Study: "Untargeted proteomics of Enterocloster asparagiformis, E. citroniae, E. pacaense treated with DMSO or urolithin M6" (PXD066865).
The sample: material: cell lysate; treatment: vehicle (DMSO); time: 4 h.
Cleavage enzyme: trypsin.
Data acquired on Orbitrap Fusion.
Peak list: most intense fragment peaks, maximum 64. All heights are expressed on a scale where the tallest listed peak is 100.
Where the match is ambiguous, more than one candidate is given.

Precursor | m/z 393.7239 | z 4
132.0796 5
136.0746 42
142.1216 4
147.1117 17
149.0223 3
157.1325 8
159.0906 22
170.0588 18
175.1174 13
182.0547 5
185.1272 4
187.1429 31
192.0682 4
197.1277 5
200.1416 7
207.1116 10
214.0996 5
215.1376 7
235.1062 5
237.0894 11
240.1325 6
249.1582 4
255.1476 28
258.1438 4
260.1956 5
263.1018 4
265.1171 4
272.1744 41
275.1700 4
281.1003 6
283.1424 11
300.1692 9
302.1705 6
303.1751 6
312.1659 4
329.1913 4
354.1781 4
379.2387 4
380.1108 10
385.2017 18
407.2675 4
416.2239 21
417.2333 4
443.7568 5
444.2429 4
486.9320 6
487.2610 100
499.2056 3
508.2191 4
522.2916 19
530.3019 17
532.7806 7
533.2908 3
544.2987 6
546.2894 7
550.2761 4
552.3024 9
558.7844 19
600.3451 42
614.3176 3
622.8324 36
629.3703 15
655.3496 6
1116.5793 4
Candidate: ITIKDDEKVNIQR
Reliability: 99%
Mods: none | Formula: C67H118N20O23 | Intensity explained: 23% | Backbone bonds with an ion: 10 of 12
Matched peaks: y1+ = 175.12, a2+ = 187.14, b2-H2O+ = 197.13, b2+ = 215.14, y2+ = 303.18, y6++ = 379.24, y7++ = 443.76, y12+++ = 486.93, y4+ = 530.30, y9-NH3++ = 550.28, y9++ = 558.78, y10-NH3++ = 614.32, y10++ = 622.83, y5+ = 629.37